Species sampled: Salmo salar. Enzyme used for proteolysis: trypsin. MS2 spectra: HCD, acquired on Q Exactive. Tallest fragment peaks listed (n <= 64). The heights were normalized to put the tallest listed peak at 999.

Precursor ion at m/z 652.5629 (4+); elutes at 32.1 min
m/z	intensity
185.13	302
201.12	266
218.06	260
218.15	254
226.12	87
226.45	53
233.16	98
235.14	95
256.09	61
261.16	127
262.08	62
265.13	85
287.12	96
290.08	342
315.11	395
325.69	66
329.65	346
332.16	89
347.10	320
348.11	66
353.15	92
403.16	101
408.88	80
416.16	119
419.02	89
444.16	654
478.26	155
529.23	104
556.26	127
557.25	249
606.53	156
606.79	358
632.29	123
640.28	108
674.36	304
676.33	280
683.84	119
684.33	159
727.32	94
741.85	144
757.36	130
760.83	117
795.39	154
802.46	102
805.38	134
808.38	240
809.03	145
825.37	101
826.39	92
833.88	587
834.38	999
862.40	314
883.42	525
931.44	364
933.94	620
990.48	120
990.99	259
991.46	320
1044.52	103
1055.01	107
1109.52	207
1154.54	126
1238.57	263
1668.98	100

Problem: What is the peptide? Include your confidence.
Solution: ALPGC[Carbamidomethyl]EITVGQDKEC[Carbamidomethyl]ERWPYAK
Confidence: very strong

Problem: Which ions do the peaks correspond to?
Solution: 185.13: b2, 201.12: y2-NH3, 218.15: y2, 315.11: int PGC[Carbamidomethyl], 332.16: int PYA, 347.10: int GC[Carbamidomethyl]E, 403.16: int C[Carbamidomethyl]EI, 444.16: int PGC[Carbamidomethyl]E, 478.26: y4, 556.26: y13+++, 606.53: y20++++, 606.79: y20++++ iso1, 683.84: y10++, 805.38: y12++, 808.38: y20+++, 825.37: y13-NH3++, 833.88: y13++, 834.38: y13++ iso1, 883.42: y14++, 933.94: y15++, 990.48: y16++, 1055.01: y17++, 1109.52: y8, 1154.54: y19-H2O++, 1238.57: y9
Likely interfering peptide: ARFLADKYEWDVSEAR/3 at m/z 652.66, with 674.36: b6, 676.33: y6, 802.46: b7, 862.40: y7